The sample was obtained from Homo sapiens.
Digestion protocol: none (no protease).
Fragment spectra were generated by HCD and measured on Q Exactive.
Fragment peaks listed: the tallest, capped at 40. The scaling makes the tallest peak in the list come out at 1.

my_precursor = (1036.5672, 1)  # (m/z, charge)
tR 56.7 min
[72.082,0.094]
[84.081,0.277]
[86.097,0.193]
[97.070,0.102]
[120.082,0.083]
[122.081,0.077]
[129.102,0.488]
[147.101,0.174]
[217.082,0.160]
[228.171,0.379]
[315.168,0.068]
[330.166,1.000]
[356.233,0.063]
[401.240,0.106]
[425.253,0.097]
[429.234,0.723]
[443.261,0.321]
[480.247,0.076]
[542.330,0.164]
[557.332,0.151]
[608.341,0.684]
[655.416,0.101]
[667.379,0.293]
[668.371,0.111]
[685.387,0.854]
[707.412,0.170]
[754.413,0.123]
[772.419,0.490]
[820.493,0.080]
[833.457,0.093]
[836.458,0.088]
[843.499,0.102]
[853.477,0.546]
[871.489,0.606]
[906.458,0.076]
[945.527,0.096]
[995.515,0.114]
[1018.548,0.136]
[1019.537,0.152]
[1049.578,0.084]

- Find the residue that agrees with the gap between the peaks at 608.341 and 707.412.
  The spacing of 99.071 matches valine (V), whose residue mass is 99.068.

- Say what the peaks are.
  y4 480.247, y5 608.341, y6 707.412, y7 820.493, b2 217.082, b3 330.166, b4 429.234, b5 557.332, b6 685.387, b7 772.419, b8 871.489, b6-H2O 667.379, b7-H2O 754.413, b8-H2O 853.477, a4 401.240, a8 843.499, prec-H2O 1018.548, prec-NH3 1019.537, int(VK) 228.171, int(QSV) 315.168, int(VKQ) 356.233, int(VKQS) 443.261, immonium V 72.082, immonium K-NH3 84.081, immonium L/I 86.097, immonium F 120.082

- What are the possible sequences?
  SEIVKQSVF (prob. 99%)